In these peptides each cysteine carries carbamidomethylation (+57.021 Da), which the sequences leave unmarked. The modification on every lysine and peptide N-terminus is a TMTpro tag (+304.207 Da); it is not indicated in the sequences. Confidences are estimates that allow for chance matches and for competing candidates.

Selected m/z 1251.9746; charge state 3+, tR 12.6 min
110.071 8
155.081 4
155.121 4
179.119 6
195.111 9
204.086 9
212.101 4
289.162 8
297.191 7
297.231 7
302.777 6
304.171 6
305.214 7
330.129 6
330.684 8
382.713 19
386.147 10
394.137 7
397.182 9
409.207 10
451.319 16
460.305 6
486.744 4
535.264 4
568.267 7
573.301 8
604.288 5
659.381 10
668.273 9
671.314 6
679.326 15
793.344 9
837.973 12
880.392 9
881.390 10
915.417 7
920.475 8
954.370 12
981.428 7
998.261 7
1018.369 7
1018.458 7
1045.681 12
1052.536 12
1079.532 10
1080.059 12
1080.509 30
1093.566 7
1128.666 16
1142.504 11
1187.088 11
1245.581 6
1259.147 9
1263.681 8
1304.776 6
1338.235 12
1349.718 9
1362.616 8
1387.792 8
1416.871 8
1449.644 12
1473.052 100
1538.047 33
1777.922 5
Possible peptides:
* DDSEETVPNPFSQLTDQELEEYKK (90%)
Formula: C146[13C]21H260N32[15N]6O58 | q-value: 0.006 | From protein: Beta-adducin (ADD2, P35612) | Taxon: Homo sapiens | Stretches of unproven order: D1-D2, S3-E5, P8-D16, Q17-L19, E20-K23
Identified fragments: b7 at 1080.509, y1 at 451.319, y8^2+ at 837.973, b5 at 880.392, intact tag at 305.214, b6 at 981.428, y5 at 1304.776, b3-H2O at 604.288, b2 at 535.264

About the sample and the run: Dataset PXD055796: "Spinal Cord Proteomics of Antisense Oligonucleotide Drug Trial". The origin of the sample is Homo sapiens. Sample conditions: run type: fraction series; material: spinal cord tissue; extract: high-pH reversed-phase peptide fraction; fraction: 58. Proteolytic enzyme: trypsin. The spectra come from Orbitrap Astral, and fragmentation was by HCD.